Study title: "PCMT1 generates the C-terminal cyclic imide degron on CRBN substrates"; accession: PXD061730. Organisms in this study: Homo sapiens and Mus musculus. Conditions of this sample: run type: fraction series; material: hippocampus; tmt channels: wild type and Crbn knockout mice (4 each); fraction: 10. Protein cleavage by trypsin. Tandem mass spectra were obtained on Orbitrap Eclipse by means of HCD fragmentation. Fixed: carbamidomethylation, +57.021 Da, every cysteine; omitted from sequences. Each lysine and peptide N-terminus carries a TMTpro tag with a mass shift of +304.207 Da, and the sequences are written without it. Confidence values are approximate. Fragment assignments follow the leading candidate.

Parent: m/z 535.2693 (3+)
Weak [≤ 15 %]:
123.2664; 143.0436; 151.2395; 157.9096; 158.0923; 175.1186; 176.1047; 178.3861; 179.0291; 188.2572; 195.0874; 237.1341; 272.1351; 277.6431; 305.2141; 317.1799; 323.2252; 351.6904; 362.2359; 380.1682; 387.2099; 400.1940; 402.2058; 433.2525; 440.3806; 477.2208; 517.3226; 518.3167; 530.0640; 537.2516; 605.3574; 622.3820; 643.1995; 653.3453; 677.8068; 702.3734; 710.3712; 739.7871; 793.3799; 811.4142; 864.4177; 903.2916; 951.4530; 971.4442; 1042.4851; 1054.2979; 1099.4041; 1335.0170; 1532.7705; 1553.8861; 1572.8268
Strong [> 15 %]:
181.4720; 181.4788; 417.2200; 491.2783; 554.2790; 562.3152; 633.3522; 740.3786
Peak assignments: y1-NH3 (158.0923), y1 (175.1186), int(HG) (195.0874), int(VH) (237.1341), y2-NH3 (272.1351), y5²⁺ (277.6431), cleaved tag (305.2141), b1 (362.2359), int(HGAN) (380.1682), y4-NH3 (400.1940), y4 (417.2200), y9-H2O²⁺ (477.2208), b2 (491.2783), y5-NH3 (537.2516), y5 (554.2790), b3 (562.3152), a4 (605.3574), b4 (633.3522), y6 (653.3453), y7 (740.3786), b5 (793.3799), y8 (811.4142), b6 (864.4177), b7 (951.4530), y9 (971.4442), y10 (1042.4851)
Peptide: GEAACASVHGANR
P(correct): 99%
Share of listed intensity explained: 52%; Backbone bonds with an ion: 10 of 12; Precursor neutral mass: 1602.786 Da; Stretches of unproven order: G10-N12